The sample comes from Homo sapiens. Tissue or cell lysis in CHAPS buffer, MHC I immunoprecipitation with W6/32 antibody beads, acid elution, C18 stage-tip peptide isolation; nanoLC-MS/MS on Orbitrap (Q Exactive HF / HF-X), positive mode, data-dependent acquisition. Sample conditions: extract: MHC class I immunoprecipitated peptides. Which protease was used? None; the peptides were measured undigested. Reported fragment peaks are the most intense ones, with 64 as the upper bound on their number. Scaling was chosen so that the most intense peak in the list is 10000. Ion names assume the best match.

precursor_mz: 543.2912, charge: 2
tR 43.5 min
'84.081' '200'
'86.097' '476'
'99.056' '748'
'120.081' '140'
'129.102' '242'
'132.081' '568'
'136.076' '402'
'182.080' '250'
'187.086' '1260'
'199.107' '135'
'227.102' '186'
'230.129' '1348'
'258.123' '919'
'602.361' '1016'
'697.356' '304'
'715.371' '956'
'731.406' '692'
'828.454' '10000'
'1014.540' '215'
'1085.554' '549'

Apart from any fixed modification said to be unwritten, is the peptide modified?
The answer is no.

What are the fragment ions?
602.36 is y5+; 731.41 is y6+ +E; 828.45 is y7+ +P; 1014.54 is y8+ +W; 258.12 is b2+ +AW; 230.13 is a2+; 199.11 is internal PE-CO; 227.10 is internal PE; 84.08 is imm K-NH3; 86.10 is imm L/I

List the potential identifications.
1. AWPEKRGEI	firm, 99%

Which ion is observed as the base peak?
m/z 828.454 is assigned as y7+, that is, the last 7 residues (PEKRGEI), charge 1+.

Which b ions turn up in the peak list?
b2.